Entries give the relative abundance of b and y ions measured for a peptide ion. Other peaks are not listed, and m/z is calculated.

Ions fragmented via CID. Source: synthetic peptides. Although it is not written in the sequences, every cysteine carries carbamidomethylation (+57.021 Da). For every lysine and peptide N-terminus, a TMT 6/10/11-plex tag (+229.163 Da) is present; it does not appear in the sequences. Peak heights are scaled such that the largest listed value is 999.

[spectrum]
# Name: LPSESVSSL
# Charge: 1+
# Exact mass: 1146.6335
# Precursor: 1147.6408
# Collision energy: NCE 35
343.254, 150 [b1]; 440.307, 20 [b2]
492.266, 10 [y5]; 527.339, 80 [b3]
621.309, 30 [y6]; 656.382, 559 [b4]
743.414, 669 [b5]; 805.394, 999 [y8]
842.482, 879 [b6]; 929.514, 659 [b7]
1016.546, 490 [b8]

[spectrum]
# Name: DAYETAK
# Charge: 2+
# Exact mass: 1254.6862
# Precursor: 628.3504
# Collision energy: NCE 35
339.205, 50 [y4++]; 345.197, 809 [b1]
376.276, 879 [y1]; 416.234, 360 [b2]
420.737, 90 [y5++]; 447.313, 260 [y2]
456.255, 80 [y6++]; 548.361, 859 [y3]
579.298, 380 [b3]; 677.403, 260 [y4]
708.340, 939 [b4]; 809.388, 430 [b5]
840.466, 639 [y5]; 880.425, 420 [b6]
911.504, 999 [y6]

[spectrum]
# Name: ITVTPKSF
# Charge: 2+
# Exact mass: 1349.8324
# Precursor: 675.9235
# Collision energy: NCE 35
343.254, 460 [b1]; 444.302, 330 [b2]
543.370, 360 [b3]; 549.868, 390 [b6++]
593.384, 390 [b7++]; 610.376, 40 [y3]
644.418, 549 [b4]; 707.429, 949 [y4]
808.477, 589 [y5]; 907.545, 280 [y6]
1008.593, 999 [y7]

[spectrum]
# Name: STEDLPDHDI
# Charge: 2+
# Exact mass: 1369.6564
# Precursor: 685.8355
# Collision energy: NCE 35
384.188, 90 [y3]; 499.215, 20 [y4]
547.292, 40 [b3]; 562.775, 300 [b8++]
596.267, 220 [y5]; 620.288, 999 [b9++]
662.319, 689 [b4]; 709.352, 320 [y6]
775.404, 500 [b5]; 824.378, 20 [y7]
872.456, 20 [b6]; 987.483, 270 [b7]

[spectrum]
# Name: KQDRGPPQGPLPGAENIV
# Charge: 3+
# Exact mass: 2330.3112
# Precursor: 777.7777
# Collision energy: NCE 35
415.760, 102 [b3++]; 545.293, 20 [y5]
683.404, 143 [b8++]; 699.367, 163 [y7]
711.915, 41 [b9++]; 751.410, 20 [y15++]
760.441, 61 [b10++]; 816.983, 999 [b11++]
830.514, 20 [b3]; 894.020, 61 [b13++]
929.539, 143 [b14++]; 994.060, 265 [b15++]
1051.081, 958 [b16++]; 1107.623, 61 [b17++]

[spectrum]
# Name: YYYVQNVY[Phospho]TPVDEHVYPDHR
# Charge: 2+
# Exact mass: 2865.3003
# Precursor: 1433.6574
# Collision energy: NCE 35
524.258, 120 [y4]; 556.297, 130 [b2]
682.323, 10 [y11++]; 687.321, 350 [y5]
719.360, 290 [b3]; 786.389, 110 [y6]
818.429, 370 [b4]; 854.362, 120 [y13++]
923.448, 190 [y7]; 946.487, 220 [b5]
1040.966, 60 [b14++]; 1052.491, 999 [y8]
1060.530, 360 [b6]; 1074.481, 120 [y17++]
1090.501, 100 [b15++]; 1156.013, 140 [y18++]
1159.599, 500 [b7]; 1167.518, 190 [y9]
1172.032, 120 [b16++]; 1220.559, 70 [b17++]
1237.544, 150 [y19++]; 1266.586, 460 [y10]
1278.072, 240 [b18++]; 1346.602, 290 [b19++]
1363.639, 819 [y11]; 1402.628, 569 [b8]
1464.687, 220 [y12]; 1503.676, 230 [b9]
1600.729, 60 [b10]; 1699.797, 210 [b11]
1707.716, 60 [y13]; 1806.785, 90 [y14]
1814.824, 719 [b12]; 1920.828, 50 [y15]
1943.867, 120 [b13]

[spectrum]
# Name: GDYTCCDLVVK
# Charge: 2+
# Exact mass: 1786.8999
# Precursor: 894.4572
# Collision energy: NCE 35
287.192, 20 [b1]; 376.276, 380 [y1]
402.219, 400 [b2]; 475.344, 360 [y2]
565.282, 110 [b3]; 574.413, 160 [y3]
666.330, 120 [b4]; 687.497, 699 [y4]
802.524, 80 [y5]; 826.360, 100 [b5]
962.554, 90 [y6]; 986.391, 50 [b6]
1101.418, 999 [b7]; 1122.585, 140 [y7]
1214.502, 270 [b8]; 1223.633, 120 [y8]
1313.570, 420 [b9]; 1386.696, 280 [y9]
1412.639, 310 [b10]; 1501.723, 20 [y10]

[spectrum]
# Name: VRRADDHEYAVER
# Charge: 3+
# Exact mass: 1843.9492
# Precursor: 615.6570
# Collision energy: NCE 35
175.119, 10 [y1]; 321.224, 60 [b3++]
356.743, 80 [b4++]; 403.230, 10 [y3]
414.256, 639 [b5++]; 452.220, 30 [y7++]
471.770, 929 [b6++]; 474.267, 20 [y4]
485.340, 30 [b2]; 509.733, 20 [y8++]
540.299, 40 [b7++]; 567.247, 70 [y9++]
602.765, 20 [y10++]; 604.820, 140 [b8++]
637.330, 130 [y5]; 680.816, 10 [y11++]
686.352, 20 [b9++]; 721.871, 50 [b10++]
766.373, 40 [y6]; 771.405, 70 [b11++]
827.505, 160 [b5]; 835.926, 390 [b12++]
903.432, 999 [y7]; 942.532, 50 [b6]
1018.459, 180 [y8]

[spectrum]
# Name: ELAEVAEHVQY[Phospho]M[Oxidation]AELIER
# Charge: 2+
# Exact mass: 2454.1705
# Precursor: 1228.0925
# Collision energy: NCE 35
359.213, 80 [b1]; 417.246, 100 [y3]
472.297, 280 [b2]; 530.330, 180 [y4]
543.334, 390 [b3]; 604.330, 50 [b9++]
624.770, 10 [y9++]; 659.372, 110 [y5]
668.359, 30 [b10++]; 672.377, 739 [b4]
674.304, 20 [y10++]; 730.409, 130 [y6]
742.834, 40 [y11++]; 771.445, 859 [b5]
789.874, 30 [b11++]; 807.355, 20 [y12++]
842.482, 619 [b6]; 863.391, 60 [b12++]
877.445, 120 [y7]; 892.408, 70 [y14++]
898.910, 70 [b13++]; 956.929, 40 [y15++]
963.431, 120 [b14++]; 971.525, 999 [b7]
992.448, 100 [y16++]; 1019.973, 70 [b15++]
1048.990, 130 [y17++]; 1076.515, 120 [b16++]
1108.584, 659 [b8]; 1120.474, 260 [y8]
1141.037, 100 [b17++]; 1207.652, 629 [b9]
1248.533, 80 [y9]; 1335.711, 280 [b10]
1347.601, 320 [y10]; 1484.660, 509 [y11]
1578.740, 170 [b11]; 1613.703, 140 [y12]
1684.740, 340 [y13]; 1725.776, 70 [b12]
1783.808, 210 [y14]; 1796.813, 110 [b13]
1912.851, 80 [y15]; 1925.855, 100 [b14]
1983.888, 100 [y16]

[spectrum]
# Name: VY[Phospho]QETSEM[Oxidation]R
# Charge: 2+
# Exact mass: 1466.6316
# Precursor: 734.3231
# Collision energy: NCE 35
269.618, 20 [y4++]; 322.154, 509 [y2]
329.239, 220 [b1]; 448.693, 20 [y7++]
451.197, 110 [y3]; 538.229, 310 [y4]
570.207, 100 [y8++]; 572.268, 240 [b2]
639.277, 619 [y5]; 700.327, 330 [b3]
768.319, 100 [y6]; 829.369, 909 [b4]
896.378, 90 [y7]; 930.417, 200 [b5]
1017.449, 80 [b6]; 1139.407, 320 [y8]
1146.492, 999 [b7]; 1293.527, 300 [b8]

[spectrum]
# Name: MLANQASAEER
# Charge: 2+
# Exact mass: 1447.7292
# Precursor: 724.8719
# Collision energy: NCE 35
304.162, 759 [y2]; 361.211, 709 [b1]
433.204, 40 [y3]; 474.295, 589 [b2]
504.241, 110 [y4]; 544.770, 30 [y10++]
545.332, 490 [b3]; 591.273, 190 [y5]
659.375, 350 [b4]; 662.310, 330 [y6]
787.433, 440 [b5]; 790.369, 180 [y7]
858.471, 470 [b6]; 904.412, 509 [y8]
945.503, 350 [b7]; 975.449, 809 [y9]
1016.540, 250 [b8]; 1088.533, 949 [y10]
1145.582, 999 [b9]; 1274.625, 430 [b10]

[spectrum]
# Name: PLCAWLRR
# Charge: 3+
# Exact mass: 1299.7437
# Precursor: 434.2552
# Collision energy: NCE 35
175.119, 330 [y1]; 222.656, 30 [y3++]
315.695, 120 [y4++]; 327.223, 20 [b1]
331.220, 70 [y2]; 351.214, 100 [y5++]
440.307, 290 [b2]; 444.304, 120 [y3]
487.771, 40 [y7++]; 563.823, 999 [b7++]
600.338, 220 [b3]; 630.383, 60 [y4]
671.375, 400 [b4]; 701.421, 20 [y5]
857.454, 90 [b5]; 970.538, 30 [b6]